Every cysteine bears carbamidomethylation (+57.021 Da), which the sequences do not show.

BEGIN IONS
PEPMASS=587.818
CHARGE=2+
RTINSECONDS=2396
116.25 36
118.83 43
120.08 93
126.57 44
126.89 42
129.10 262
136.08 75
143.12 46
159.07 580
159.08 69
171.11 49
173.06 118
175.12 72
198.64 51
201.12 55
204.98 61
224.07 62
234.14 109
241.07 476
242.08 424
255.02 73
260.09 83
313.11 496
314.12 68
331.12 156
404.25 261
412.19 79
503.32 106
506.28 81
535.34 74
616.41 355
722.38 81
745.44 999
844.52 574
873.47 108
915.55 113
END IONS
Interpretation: DGSAVEIVGLSK
Probability: 90%
Modified residues: none
Molecular formula: C50H87N13O19
Theoretical neutral mass: 1173.6241 Da
Backbone bonds with an ion: 8 of 11
Precursor neutral mass: 1173.621 Da
Assigned peaks:
y2+	234.14
y4+	404.25
y5+	503.32
y6+	616.41
y7+	745.44
y8+	844.52
y9+	915.55
b2+	173.06
b3+	260.09
b4+	331.12
y1-H2O+	129.10
b3-H2O+	242.08
b4-H2O+	313.11
b5-H2O+	412.19
int AV-CO	143.12
int SA	159.08
int AV	171.11
int LS	201.12

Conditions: Taxon: Homo sapiens. The protease used was trypsin. The peptide ions were fragmented by HCD.